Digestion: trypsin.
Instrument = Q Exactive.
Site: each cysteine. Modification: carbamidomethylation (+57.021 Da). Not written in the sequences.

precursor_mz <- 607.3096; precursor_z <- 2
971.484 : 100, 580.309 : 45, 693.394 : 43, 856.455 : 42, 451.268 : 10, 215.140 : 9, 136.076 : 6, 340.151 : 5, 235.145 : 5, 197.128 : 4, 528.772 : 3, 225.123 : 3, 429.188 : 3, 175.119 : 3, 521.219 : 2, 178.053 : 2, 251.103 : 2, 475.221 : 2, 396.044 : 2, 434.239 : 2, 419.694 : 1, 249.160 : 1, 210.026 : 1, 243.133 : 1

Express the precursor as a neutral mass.
1212.605 Da, where the mass equals 2 times (m/z − 1.00728).

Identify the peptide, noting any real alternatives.
EIDYIQ(deam)YLR
Probability correct: 99%
Alternatives: n/a

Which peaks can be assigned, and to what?
imm. Y 136.08 | y1 175.12 | a2 215.14 | b2-H2O 225.12 | b2 243.13 | b3-H2O 340.15 | y3-NH3 434.24 | y3 451.27 | b4 521.22 | y4 580.31 | y5 693.39 | y6 856.46 | y7 971.48

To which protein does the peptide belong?
Olfactomedin-like protein 1 (OLFML1, Q6UWY5), residues 98 to 106.